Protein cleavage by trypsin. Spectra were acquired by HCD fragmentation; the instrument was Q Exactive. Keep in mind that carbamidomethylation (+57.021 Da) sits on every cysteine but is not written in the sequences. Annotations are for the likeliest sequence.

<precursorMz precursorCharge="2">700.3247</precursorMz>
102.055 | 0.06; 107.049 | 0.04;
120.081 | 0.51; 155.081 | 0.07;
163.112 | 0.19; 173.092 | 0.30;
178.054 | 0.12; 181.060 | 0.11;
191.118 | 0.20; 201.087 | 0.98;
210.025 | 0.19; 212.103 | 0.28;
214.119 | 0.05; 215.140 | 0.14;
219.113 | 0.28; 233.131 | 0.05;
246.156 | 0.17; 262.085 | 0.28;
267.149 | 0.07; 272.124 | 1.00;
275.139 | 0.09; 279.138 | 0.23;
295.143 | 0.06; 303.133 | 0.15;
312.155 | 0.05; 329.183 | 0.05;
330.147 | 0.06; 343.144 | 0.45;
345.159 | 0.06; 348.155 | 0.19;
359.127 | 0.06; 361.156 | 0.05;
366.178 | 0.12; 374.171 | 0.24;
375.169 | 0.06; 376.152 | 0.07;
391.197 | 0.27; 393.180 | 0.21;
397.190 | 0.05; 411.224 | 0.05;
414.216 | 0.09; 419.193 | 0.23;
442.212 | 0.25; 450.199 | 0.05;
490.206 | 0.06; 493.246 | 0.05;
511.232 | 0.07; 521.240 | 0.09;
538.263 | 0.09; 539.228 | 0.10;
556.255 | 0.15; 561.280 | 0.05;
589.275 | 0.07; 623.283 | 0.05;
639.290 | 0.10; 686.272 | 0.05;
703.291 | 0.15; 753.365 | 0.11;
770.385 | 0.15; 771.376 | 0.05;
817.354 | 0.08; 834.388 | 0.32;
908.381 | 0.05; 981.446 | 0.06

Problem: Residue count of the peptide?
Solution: Number of residues: 12.

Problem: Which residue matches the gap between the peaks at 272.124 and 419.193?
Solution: The match is phenylalanine (F): gap 147.069, residue mass 147.068.

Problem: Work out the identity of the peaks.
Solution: 102.055 (imm(E)) | 120.081 (imm(F)) | 173.092 (a2) | 191.118 (internal-AF-CO) | 201.087 (b2) | 212.103 (internal-PN) | 214.119 (internal-VN) | 215.140 (y2-CH4SO) | 219.113 (internal-AF) | 262.085 (internal-NM[Oxidation]) | 267.149 (internal-FF-CO) | 272.124 (b3) | 279.138 (y2) | 295.143 (internal-FF) | 329.183 (y3-CH4SO) | 330.147 (internal-EAF-H2O) | 343.144 (internal-PNM) | 345.159 (internal-NMV) | 348.155 (internal-EAF) | 361.156 (internal-VNM[Oxidation]) | 366.178 (internal-AFF) | 375.169 (y3-H2O) | 376.152 (y3-NH3) | 391.197 (a4) | 393.180 (y3) | 419.193 (b4) | 442.212 (internal-PNMV) | 556.255 (internal-PNMVN) | 623.283 (y5) | 703.291 (internal-PNMVNM[Oxidation]) | 770.385 (y7-CH4SO) | 817.354 (y7-NH3) | 834.388 (y7) | 981.446 (y8)

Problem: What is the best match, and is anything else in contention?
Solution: AEAFFPNMVNM[Oxidation]L - 0.99

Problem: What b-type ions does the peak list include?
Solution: b2, b3 and b4.